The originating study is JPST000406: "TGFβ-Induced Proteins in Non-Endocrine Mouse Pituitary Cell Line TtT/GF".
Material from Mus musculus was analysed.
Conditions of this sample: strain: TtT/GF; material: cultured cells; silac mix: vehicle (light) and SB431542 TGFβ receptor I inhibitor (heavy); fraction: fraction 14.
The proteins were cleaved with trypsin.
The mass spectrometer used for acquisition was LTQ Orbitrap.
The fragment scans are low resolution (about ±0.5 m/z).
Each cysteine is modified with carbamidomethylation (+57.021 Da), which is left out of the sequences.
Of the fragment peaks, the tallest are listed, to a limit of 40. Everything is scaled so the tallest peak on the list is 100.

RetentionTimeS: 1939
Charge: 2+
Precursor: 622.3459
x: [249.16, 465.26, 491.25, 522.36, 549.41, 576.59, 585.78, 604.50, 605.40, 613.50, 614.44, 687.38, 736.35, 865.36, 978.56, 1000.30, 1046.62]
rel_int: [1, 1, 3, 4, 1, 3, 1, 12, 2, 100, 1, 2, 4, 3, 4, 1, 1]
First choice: QHLEITGGQVR(+6)
Confidence: 0.99
Mods: a heavy SILAC label on R11; Theoretical neutral mass: 1242.6776 Da; Precursor mass error: -0.3 ppm; Bond coverage: 5 of 10; Species: Mus musculus; Neutral mass: 1242.677 Da; Order taken from the database: Q1-H2, I5-T6, G8-R11
What each peak is:
| m/z | ion |
|---|---|
| 465.26 | y4 |
| 522.36 | y5 |
| 736.35 | y7 |
| 865.36 | y8 |
| 978.56 | y9 |
| 249.16 | b2-NH3 |
| 491.25 | b4-NH3 |
| 604.50 | b5-NH3 |
| 613.50 | parent-H2O++ |